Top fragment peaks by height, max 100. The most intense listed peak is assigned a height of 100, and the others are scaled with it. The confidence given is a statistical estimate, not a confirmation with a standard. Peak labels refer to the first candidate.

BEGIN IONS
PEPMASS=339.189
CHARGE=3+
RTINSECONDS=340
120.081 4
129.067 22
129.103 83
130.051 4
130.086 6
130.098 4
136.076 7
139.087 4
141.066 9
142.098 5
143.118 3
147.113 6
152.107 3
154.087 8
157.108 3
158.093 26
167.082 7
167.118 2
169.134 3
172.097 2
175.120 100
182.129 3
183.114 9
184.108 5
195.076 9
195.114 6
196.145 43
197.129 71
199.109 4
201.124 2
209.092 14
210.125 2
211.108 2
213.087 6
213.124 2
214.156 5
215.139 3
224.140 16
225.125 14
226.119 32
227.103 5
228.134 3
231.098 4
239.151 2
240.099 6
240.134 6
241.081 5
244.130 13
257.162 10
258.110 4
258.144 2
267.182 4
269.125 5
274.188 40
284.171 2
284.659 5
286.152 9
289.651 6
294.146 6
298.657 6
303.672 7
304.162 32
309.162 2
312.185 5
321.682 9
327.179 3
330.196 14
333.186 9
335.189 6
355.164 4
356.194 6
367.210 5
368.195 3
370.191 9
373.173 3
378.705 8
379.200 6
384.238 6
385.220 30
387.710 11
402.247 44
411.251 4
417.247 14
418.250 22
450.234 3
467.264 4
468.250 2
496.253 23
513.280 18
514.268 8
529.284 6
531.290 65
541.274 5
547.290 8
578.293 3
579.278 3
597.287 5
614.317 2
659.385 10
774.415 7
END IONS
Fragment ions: 175.120 y1 +R | 274.188 y2 +V | 402.247 y3 +Q | 531.290 y4 +E | 659.385 y5 +K | 330.196 y5 2+ | 774.415 y6 +D | 387.710 y6 2+ | 614.317 b5 | 157.108 y1-H2O | 158.093 y1-NH3 | 257.162 y2-NH3 | 384.238 y3-H2O | 385.220 y3-NH3 | 513.280 y4-H2O | 514.268 y4-NH3 | 321.682 y5-NH3 2+ | 378.705 y6-H2O 2+ | 379.200 y6-NH3 2+ | 224.140 b2-H2O | 225.125 b2-NH3 | 467.264 b4-H2O | 468.250 b4-NH3 | 597.287 b5-NH3 | 298.657 b5-H2O 2+ | 214.156 a2 | 333.186 precursor-H2O 3+ | 228.134 int(QV) | 240.099 int(EQ-H2O) | 240.134 int(KE-H2O) | 244.130 int(DK) | 258.110 int(EQ) | 258.144 int(KE) | 355.164 int(DKE-H2O) | 373.173 int(DKE)
Sequence: QLDKEQVR, probability 99%
PTMs: none
Elemental formula: C42H74N14O15
Theoretical neutral mass: 1014.5458 Da
Share of listed intensity explained: 46%
Species: Homo sapiens
Precursor neutral mass: 1014.545 Da
Order taken from the database: Q1-L2

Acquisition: Material from Homo sapiens was analysed. Sample conditions: strain: HEK293T; material: cells; genotype: Flag-YAP with HA-TAK1 kinase-dead overexpression; extract: anti-Flag immunoprecipitate (YAP). The peptides come from proteins digested with trypsin. Spectra were acquired by HCD fragmentation; the instrument was LTQ Orbitrap Elite.